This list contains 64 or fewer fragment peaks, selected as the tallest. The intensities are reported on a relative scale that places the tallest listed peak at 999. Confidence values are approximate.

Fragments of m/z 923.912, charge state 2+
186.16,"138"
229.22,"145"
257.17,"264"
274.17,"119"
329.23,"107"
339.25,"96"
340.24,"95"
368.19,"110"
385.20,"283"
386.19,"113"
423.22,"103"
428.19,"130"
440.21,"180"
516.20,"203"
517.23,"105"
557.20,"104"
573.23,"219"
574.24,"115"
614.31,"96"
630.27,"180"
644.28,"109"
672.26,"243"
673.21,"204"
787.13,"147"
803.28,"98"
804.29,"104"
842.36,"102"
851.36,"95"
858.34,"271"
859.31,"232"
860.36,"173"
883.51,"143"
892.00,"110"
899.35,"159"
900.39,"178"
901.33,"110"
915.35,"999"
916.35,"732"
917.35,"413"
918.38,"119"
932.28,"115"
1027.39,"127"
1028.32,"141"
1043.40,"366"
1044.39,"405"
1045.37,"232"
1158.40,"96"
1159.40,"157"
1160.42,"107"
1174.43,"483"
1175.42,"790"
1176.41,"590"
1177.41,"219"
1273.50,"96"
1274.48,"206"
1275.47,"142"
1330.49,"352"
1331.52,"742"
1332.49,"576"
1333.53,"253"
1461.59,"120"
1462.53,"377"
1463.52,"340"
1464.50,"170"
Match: AGGAQMGVMQ[+0.9840]GPM[+15.9949]GPMGPR, 0.30; or AGGAQMGVMQ[+0.9840]GP[+15.9949]MGPMGPR, 0.20; or AGGAQMGVMQ[+0.9840]GPMGPM[+15.9949]GPR, 0.10; or AGGAQMGVMQ[+0.9840]GPMGP[+15.9949]MGPR, 0.10; or none of these, 0.30
These differ only in where the modification sits.
Measured neutral mass: 1845.809 Da
Peaks accounted for for the first candidate:
m/z 329.23: y3
m/z 557.20: y5
m/z 614.31: y6
m/z 858.34: y8
m/z 915.35: y9
m/z 1044.39: y10
m/z 1175.42: y11
m/z 1274.48: y12
m/z 1331.52: y13
m/z 1462.53: y14
m/z 186.16: b3
m/z 257.17: b4
m/z 385.20: b5
m/z 516.20: b6
m/z 573.23: b7
m/z 672.26: b8
m/z 803.28: b9
m/z 932.28: b10
m/z 1027.39: y10-NH3
m/z 1158.40: y11-NH3
m/z 368.19: b5-NH3
m/z 1273.50: b14-NH3
m/z 644.28: a8
m/z 916.35: y9 13C
m/z 1045.37: y10 13C
m/z 1176.41: y11 13C
m/z 1275.47: y12 13C
m/z 1332.49: y13 13C
m/z 1463.52: y14 13C

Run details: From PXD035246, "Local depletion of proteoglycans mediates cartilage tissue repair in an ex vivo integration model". The sample was sourced from Sus scrofa domesticus. Sample conditions: material: articular cartilage explant; medium: SILAC DMEM with 10% dialyzed FBS, heavy arginine and lysine. Protease for the digest: trypsin. Measured on Orbitrap Fusion Lumos (HCD). The fragment scans are low resolution (about ±0.5 m/z).